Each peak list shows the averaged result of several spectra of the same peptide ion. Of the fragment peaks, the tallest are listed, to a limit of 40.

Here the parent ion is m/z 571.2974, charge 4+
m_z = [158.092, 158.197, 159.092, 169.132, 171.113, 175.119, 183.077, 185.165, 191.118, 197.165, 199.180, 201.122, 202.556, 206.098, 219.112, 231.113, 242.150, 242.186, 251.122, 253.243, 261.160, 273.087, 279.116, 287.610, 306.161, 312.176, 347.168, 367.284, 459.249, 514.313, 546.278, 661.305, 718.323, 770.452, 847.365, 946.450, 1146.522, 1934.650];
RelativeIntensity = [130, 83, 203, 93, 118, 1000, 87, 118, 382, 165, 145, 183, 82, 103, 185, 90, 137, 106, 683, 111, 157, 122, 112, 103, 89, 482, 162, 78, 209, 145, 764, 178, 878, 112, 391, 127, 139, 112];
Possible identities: {"KIFAQLNLHAAEVEGDSFHR": "99%"}
Modifications: none
Molecular formula: C102H156N30O30
Intensity explained: 63%
Protein match: Probable phosphoribulokinase (prkB, P0AEX5)
Residues whose order the peaks leave open: K1-I2, F3-A10, A11-E12
Annotated peaks: y1 (175.119); y2 (312.176); y3 (459.249); y4 (546.278); y5 (661.305); y6 (718.323); y7 (847.365); y8 (946.450); y10 (1146.522); b2 (242.186); y1-NH3 (158.092); int FA-CO (191.118); int FA (219.112); int QL (242.150); int IF (261.160); int FAQ (347.168)

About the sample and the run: Organism(s): Escherichia coli. Fragmentation by HCD.